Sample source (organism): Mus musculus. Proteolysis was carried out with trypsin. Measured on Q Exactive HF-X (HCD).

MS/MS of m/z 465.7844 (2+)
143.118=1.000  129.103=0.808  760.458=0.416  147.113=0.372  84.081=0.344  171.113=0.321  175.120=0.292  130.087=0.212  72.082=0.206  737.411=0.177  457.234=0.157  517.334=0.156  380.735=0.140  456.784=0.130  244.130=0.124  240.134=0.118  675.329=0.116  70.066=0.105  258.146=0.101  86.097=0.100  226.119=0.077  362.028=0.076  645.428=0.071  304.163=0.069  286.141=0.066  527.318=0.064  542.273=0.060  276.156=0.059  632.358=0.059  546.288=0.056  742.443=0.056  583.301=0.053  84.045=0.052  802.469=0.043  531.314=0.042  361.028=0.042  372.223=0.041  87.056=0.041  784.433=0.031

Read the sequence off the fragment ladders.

The neutral mass is 929.554 Da for the 2+ precursor at m/z 465.7844.

The y series is read from the C-terminus and starts from water plus a proton (19.018):
y1 147.113: +128.095 = K
y2 276.156: +129.043 = E
y4 517.334: +241.178 = a mass that would fit K + L/I
y5 645.428: +128.094 = K
y6 760.458: +115.030 = D
Step from the last y ion to MH+: 170.10 = a mass that would fit A + V, or G + L/I

Series: b; read from: N-terminus; start: a proton (1.007):
b2 171.113: +170.106 = a mass that would fit A + V, or G + L/I
b3 286.141: +115.028 = D
b5 527.318: +241.177 = a mass that would fit K + L/I
From the end of the b ladder to the whole peptide (MH+, less water): 385.23 = a gap, not read here

b 527.318 plus y 517.334 differs from the neutral mass plus two protons by 113.08 = L/I
b 527.318 plus y 276.156 differs from the neutral mass plus two protons by 128.09 = K

Partial sequence: (170.106 Da)DKLKEK. Mass does not tell L from I, so L stands for either.

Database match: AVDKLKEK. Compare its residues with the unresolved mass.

The gap of 170.106 is AV, calculated 170.106.
Peptide mass: 929.555 Da (calculated).

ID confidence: very strong, 99%
Explained peaks:
72.08	immonium V
84.05	immonium E-H2O
84.08	immonium K-NH3
86.10	immonium L/I
129.10	y1-H2O
130.09	y1-NH3
143.12	a2
147.11	y1
171.11	b2
244.13	DK internal
258.15	a3
276.16	y2
286.14	b3
372.22	y6-NH3²⁺
380.74	y6²⁺
456.78	p-H2O²⁺
517.33	y4
527.32	b5
645.43	y5
742.44	y6-H2O
760.46	y6